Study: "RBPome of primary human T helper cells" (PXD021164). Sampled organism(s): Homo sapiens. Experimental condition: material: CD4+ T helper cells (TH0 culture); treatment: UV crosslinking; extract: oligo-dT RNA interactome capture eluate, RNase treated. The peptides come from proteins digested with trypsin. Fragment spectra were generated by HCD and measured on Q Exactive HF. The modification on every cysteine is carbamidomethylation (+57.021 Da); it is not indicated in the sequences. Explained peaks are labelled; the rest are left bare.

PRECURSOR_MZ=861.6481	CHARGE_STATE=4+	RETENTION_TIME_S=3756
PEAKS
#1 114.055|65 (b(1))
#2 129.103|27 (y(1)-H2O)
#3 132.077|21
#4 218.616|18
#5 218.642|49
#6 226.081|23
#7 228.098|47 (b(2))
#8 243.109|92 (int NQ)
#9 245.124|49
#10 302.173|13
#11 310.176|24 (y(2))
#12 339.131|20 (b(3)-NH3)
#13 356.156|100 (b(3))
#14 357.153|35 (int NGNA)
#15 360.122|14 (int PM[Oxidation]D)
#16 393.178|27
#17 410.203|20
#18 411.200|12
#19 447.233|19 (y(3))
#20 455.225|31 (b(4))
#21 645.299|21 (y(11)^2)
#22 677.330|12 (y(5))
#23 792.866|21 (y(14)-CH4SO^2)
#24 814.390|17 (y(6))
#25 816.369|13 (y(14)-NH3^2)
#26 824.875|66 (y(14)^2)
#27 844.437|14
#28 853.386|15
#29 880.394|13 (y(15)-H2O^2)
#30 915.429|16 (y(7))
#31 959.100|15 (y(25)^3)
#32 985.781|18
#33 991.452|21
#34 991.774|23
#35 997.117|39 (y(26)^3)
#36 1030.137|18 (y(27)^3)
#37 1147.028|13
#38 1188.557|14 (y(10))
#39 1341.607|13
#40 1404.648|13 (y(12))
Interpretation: [Acetyl]-ANQVNGNAVQLKEEEEPM[Oxidation]DTSSVTHTEHYK, probability 0.90
Modifications: acetylation on the N-terminus and oxidation on M18 | Chemical formula: C143H223N41O56S | Monoisotopic mass: 3442.5583 Da | Matched intensity: 68% | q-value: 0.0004 | Taxon: Homo sapiens